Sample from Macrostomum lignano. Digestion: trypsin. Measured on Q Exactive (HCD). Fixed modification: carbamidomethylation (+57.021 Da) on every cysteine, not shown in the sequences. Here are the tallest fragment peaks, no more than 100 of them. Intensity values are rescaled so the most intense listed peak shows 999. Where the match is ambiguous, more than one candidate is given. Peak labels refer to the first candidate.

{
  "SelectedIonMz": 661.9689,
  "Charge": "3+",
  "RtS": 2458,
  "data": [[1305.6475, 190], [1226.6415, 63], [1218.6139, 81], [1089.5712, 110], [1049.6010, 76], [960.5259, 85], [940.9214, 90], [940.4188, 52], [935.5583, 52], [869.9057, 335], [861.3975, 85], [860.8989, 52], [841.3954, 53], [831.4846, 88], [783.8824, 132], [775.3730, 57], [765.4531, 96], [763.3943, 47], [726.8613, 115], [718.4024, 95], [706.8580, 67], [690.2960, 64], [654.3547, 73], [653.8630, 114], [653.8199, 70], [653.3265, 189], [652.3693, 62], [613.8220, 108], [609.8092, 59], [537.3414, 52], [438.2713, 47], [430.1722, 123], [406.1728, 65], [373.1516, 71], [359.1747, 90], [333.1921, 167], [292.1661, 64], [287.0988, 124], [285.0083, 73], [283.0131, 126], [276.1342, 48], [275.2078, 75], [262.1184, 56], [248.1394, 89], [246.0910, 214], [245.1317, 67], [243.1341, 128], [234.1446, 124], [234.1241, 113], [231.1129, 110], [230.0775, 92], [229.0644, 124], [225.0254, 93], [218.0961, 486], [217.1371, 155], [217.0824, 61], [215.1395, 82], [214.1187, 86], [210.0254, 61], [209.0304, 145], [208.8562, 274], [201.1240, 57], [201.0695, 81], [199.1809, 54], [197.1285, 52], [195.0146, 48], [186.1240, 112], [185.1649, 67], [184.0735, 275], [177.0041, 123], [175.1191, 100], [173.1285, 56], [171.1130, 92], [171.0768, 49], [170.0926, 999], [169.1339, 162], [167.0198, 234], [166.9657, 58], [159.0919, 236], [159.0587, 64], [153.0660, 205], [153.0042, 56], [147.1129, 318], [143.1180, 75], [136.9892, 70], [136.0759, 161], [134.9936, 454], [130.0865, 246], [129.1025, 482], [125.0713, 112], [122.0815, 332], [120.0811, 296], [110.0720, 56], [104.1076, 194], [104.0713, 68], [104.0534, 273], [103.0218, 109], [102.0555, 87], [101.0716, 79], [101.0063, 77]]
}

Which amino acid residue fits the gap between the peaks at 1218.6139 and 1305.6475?
The observed gap, 87.0336, agrees with the residue mass of serine (S), 87.0320.

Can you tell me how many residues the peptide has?
Residue count: 16.

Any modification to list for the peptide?
No, there is none to report.

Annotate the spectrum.
101.0716  imm(Q)
102.0555  imm(E)
104.0534  imm(M)
120.0811  imm(F)
129.1025  y(1)-H2O
130.0865  y(1)-NH3
147.1129  y(1)
159.0919  imm(W)
218.0961  a(2)
229.0644  b(2)-NH3
246.0910  b(2)
287.0988  int(GDN)
333.1921  y(2)
609.8092  y(9)²⁺
653.3265  y(10)²⁺
718.4024  y(5)
726.8613  y(11)²⁺
775.3730  y(12)-NH3²⁺
783.8824  y(12)²⁺
831.4846  y(6)
841.3954  y(13)²⁺
860.8989  y(14)-H2O²⁺
861.3975  y(14)-NH3²⁺
869.9057  y(14)²⁺
960.5259  y(7)
1089.5712  y(8)
1218.6139  y(9)
1305.6475  y(10)

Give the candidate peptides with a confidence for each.
NMGDNFSEEEIRQTWK - secure, 99%

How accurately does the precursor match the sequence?
The theoretical value, m/z 661.9670, yields a relative error of +2.8 ppm.